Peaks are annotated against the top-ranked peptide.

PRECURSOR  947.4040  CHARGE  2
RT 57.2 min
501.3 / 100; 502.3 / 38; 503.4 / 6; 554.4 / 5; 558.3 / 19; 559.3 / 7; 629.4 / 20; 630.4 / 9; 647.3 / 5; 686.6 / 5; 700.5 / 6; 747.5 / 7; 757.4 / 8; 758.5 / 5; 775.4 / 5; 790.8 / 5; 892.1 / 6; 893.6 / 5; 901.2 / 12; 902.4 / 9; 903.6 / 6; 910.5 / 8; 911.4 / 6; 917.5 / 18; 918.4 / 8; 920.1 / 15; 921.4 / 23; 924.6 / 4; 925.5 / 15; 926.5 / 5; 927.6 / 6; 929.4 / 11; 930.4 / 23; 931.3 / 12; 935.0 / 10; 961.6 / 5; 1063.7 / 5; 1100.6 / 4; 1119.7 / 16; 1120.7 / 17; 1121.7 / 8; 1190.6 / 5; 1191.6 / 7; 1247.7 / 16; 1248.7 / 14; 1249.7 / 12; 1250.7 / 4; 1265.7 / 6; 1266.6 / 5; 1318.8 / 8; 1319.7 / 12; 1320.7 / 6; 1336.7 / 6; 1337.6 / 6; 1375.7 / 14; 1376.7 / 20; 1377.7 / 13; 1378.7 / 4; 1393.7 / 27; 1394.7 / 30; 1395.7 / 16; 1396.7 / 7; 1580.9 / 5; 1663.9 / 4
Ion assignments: y5 501.3 | y10 1119.7 | y11 +A 1190.6 | y12 +G 1247.7 | y13 +A 1318.8 | b5 647.3 | b7 +GA 775.4 | b11 1265.7 | b12 +Q 1393.7 | b4-H2O 558.3 | b7-H2O 757.4 | b12-H2O 1375.7 | b12-NH3 1376.7 | a7 747.5 | b5-H2O or y6 629.4 | y5 M+1 502.3 | y12 M+1 1248.7 | b11 M+1 1266.6 | b12-NH3 M+1 1377.7
Best match: E(cam)QC(cam)TAGAGC(cam)C(cam)LQPATGR (low, 40%); or (cam)-EQC(cam)TAGAGC(cam)C(cam)LQPATGR (very low, 35%); or another sequence or form (very low, 25%)
Measured neutral mass: 1892.793 Da

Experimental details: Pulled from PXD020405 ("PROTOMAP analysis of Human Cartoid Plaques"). The sample was prepared from Homo sapiens. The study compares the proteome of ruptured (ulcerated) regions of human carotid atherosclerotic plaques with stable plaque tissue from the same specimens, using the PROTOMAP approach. Recorded for this sample: material: carotid atherosclerotic plaque tissue; clinical group: carotid atherosclerosis; method: SDS-PAGE in-gel tryptic digest, label-free LC-MS/MS; fraction: gel band 1. Protease: trypsin. Fragmentation by CID. The fragment scans are low resolution (about ±0.5 m/z).